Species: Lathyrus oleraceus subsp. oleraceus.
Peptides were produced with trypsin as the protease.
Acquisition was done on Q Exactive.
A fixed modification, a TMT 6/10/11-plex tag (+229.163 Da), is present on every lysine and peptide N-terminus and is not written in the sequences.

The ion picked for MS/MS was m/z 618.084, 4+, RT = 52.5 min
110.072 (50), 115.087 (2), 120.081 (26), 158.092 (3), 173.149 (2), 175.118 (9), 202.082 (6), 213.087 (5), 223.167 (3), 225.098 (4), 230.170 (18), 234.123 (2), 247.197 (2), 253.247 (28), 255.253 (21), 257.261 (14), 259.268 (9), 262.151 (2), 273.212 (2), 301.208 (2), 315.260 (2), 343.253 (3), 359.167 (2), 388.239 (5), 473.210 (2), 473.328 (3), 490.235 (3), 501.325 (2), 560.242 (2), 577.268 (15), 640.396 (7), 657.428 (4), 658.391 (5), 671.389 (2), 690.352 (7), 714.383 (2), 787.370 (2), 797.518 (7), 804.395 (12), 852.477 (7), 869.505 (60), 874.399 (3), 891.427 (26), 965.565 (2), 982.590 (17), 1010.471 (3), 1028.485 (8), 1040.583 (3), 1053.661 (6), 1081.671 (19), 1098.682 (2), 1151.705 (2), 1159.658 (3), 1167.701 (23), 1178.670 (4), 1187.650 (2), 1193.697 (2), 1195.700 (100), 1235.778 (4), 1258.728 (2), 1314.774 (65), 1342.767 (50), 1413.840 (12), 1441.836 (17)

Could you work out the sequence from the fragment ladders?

Precursor: m/z 618.084; charge: 4+; neutral mass: 2468.307 Da.

Starting from water plus a proton (19.018), the y series reads from the C-terminus:
y1 175.118: +156.100 = R
y2 262.151: +87.033 = S
y4 490.235: +228.084 = a gap that fits M + P, or N + N (order open)
y5 577.268: +87.033 = S
y6 690.352: +113.084 = L/I
y7 804.395: +114.043 = N
y8 891.427: +87.032 = S
y9 1028.485: +137.058 = H
Whole peptide (MH+) minus the last y ion: 1440.83 = a stretch that the mass alone does not identify

Beginning at a proton (1.007), read the b ions from the N-terminus:
b1 301.208: +300.201 = A with the terminal +229.16
b2 388.239: +87.031 = S
b3 501.325: +113.086 = L/I
b4 657.428: +156.103 = R
b6 869.505: +212.077 = a gap that fits D + P (order open)
b7 982.590: +113.085 = L/I
b9 1195.700: +213.110 = a gap that fits G + R, or N + V (order open)
b10 1342.767: +147.067 = F
b11 1441.836: +99.069 = V

Together the steps give ASLR(212.077 Da)L(213.110 Da)FVHSNLS(228.084 Da)SR, with each open stretch written as its mass. Mass does not tell L from I, so L stands for either.

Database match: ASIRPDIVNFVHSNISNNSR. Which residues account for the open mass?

PD weighs 212.080, for the gap of 212.077.
VN weighs 213.111, for the gap of 213.110.
NN weighs 228.086, for the gap of 228.084.
Its calculated mass is 2468.309 Da, and the precursor gives 2468.307.

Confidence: 99%
Assigned peaks: H immonium = 110.07; F immonium = 120.08; y1-NH3 = 158.09; y1 = 175.12; int. SN = 202.08; int. PD = 213.09; int. HS = 225.10; cleaved tag = 230.17; y2 = 262.15; a1 = 273.21; b1 = 301.21; y3-NH3 = 359.17; b2 = 388.24; y4-NH3 = 473.21; a3 = 473.33; y4 = 490.24; b3 = 501.33; y5-NH3 = 560.24; y5 = 577.27; b4-NH3 = 640.40; b4 = 657.43; y6 = 690.35; y7-NH3 = 787.37; y7 = 804.40; b6-NH3 = 852.48; b6 = 869.51; y8-NH3 = 874.40; y8 = 891.43; b7-NH3 = 965.57; b7 = 982.59; y9-H2O = 1010.47; y9 = 1028.49; a9 = 1167.70; b9-NH3 = 1178.67; b9 = 1195.70; a10 = 1314.77; b10 = 1342.77; a11 = 1413.84; b11 = 1441.84